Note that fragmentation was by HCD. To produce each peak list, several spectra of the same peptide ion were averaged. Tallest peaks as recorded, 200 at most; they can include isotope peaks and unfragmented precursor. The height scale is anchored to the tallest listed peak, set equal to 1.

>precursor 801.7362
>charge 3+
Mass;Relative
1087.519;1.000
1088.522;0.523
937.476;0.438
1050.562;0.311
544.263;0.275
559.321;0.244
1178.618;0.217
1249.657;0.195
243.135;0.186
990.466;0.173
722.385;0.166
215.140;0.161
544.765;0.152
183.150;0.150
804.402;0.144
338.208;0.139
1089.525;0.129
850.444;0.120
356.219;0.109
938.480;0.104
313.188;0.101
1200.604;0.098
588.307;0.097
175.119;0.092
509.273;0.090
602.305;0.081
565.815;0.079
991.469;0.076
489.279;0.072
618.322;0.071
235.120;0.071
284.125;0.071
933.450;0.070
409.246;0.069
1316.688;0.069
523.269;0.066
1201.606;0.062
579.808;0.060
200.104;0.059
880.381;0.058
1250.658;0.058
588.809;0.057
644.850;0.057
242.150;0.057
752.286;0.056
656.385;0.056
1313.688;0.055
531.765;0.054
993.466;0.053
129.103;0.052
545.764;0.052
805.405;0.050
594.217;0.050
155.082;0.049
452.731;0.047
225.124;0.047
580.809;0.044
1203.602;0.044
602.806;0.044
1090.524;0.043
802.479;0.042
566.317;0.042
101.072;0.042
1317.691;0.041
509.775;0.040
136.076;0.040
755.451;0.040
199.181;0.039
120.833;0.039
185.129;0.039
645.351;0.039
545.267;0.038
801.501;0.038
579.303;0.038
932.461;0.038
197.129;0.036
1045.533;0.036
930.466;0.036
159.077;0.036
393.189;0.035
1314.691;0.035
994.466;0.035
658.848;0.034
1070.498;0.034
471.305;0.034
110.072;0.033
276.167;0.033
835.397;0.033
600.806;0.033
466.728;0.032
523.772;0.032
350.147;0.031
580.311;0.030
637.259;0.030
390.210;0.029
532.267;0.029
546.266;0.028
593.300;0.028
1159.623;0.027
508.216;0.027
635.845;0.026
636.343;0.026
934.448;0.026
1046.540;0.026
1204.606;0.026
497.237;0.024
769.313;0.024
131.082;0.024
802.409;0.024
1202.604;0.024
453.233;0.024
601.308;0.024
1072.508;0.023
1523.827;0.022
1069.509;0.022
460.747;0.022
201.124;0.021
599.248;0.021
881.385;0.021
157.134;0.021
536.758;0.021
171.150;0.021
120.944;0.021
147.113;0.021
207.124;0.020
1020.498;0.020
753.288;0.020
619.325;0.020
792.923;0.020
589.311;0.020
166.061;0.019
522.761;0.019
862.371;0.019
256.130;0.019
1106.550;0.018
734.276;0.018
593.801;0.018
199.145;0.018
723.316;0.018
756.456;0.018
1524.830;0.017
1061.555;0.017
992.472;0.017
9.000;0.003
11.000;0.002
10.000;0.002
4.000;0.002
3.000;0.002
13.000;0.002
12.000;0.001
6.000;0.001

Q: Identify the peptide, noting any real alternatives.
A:
#1 ASPHDEDKPILLPGEWEVNTR (near certain)

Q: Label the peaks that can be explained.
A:
175.12	y1
276.17	y2
390.21	y3
489.28	y4
618.32	y5
804.40	y6
933.45	y7
990.47	y8
1087.52	y9
544.26	y9^2
1200.60	y10
600.81	y10^2
1313.69	y11
1523.83	y13
159.08	b2
256.13	b3
393.19	b4
508.22	b5
637.26	b6
752.29	b7
880.38	b8
1203.60	b11
602.31	b11^2
1316.69	b12
658.85	b12^2
1069.51	y9-H2O
1070.50	y9-NH3
734.28	b7-H2O
862.37	b8-H2O
1072.51	b10-H2O
536.76	b10-H2O^2
593.30	b11-H2O^2
131.08	a2
284.13	internal PGE
350.15	internal PHD
594.22	internal PHDED
599.25	internal PGEWE
110.07	immonium H
544.77	y9^2 isotope
545.27	y9^2 2nd isotope
545.76	y9^2 3rd isotope
593.80	b11-H2O^2 isotope
601.31	y10^2 isotope
602.81	b11^2 isotope
619.33	y5 isotope
753.29	b7 isotope
805.41	y6 isotope
881.39	b8 isotope
934.45	y7 isotope
991.47	y8 isotope
992.47	y8 2nd isotope
1088.52	y9 isotope
1089.53	y9 2nd isotope
1090.52	y9 3rd isotope
1201.61	y10 isotope
1202.60	y10 2nd isotope
1204.61	b11 isotope
1314.69	y11 isotope
1317.69	b12 isotope
1524.83	y13 isotope

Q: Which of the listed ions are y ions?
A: y1, y2, y3, y4, y5, y6, y7, y8, y9, y10, y11 and y13.